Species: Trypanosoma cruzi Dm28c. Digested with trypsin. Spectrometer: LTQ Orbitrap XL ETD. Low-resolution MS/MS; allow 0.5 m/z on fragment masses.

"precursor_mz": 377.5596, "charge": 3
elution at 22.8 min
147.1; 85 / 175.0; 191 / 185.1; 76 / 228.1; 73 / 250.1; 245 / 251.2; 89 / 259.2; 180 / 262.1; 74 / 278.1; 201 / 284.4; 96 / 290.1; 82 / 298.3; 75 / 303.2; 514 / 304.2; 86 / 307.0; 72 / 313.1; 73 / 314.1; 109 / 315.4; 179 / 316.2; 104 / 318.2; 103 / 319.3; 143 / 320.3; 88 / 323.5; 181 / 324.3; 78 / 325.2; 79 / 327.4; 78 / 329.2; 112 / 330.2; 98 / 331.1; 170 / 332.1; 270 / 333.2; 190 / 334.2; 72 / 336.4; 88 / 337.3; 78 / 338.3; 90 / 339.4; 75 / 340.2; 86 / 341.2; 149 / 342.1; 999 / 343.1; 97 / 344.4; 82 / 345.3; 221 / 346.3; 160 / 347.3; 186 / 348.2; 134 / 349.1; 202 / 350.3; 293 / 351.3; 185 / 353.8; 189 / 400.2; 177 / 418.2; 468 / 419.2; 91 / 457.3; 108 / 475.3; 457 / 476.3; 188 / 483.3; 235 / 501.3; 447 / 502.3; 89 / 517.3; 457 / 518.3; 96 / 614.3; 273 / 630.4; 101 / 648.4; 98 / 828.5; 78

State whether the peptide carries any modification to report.
The answer is no.

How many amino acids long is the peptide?
10 residues in total.

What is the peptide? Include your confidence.
RTAATLVDKR
Confidence in the match: secure, 99%

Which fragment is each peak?
y1 175.0, y2 303.2, y3 418.2, y4 517.3, y4++ 259.2, y5 630.4, b3 329.2, b4 400.2, b5 501.3, b6 614.3, b8 828.5, y3 isotope 419.2, b5 isotope 502.3, y4 isotope 518.3

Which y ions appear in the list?
y1, y2, y3, y4 and y5.

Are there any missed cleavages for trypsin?
Uncut after R1 and K9; total 2.

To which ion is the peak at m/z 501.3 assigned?
At m/z 501.3 the ion is b5, which denotes the first 5 residues (RTAAT), charge 1+.

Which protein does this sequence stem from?
Plasma membrane ATPase (ECC02_007576, A0A7J6XYM2), residues 423 to 432; the same sequence is also encoded elsewhere (other genes: 27).